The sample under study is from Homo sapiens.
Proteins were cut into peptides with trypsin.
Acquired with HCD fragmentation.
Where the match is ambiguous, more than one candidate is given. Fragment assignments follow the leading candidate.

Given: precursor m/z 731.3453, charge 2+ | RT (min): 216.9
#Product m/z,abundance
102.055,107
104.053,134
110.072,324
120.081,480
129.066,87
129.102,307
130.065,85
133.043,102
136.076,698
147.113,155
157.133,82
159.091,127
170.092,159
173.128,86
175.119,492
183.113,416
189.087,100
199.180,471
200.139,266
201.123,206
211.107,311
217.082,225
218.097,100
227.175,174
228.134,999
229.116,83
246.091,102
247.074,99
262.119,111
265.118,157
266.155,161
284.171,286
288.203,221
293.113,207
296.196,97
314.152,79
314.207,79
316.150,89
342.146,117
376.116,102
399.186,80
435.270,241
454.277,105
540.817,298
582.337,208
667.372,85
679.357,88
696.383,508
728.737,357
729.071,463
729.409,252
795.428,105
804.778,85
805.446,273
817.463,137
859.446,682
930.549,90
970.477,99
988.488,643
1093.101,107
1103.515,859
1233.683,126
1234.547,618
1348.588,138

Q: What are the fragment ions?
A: y1 (175.119), y2 (288.203), y3 (435.270), y4 (582.337), y5 (696.383), y6 (859.446), y7 (988.488), y8 (1103.515), y9 (1234.547), y10 (1348.588), b2 (228.134), y5-NH3 (679.357), y7-H2O (970.477), b2-NH3 (211.107), b3-NH3 (342.146), a2 (200.139), internal-NM-CO (218.097), internal-NM (246.091), internal-MD (247.074), internal-NF (262.119), internal-EY-CO (265.118), internal-EY (293.113), internal-MDE (376.116), Imm-E (102.055), Imm-M (104.053), Imm-F (120.081), Imm-Y (136.076)

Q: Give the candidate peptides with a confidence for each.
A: LNMDEYNFFLR
How sure: 99%

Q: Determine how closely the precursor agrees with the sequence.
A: Compared with the calculated m/z (731.3452), the error amounts to +0.1 ppm.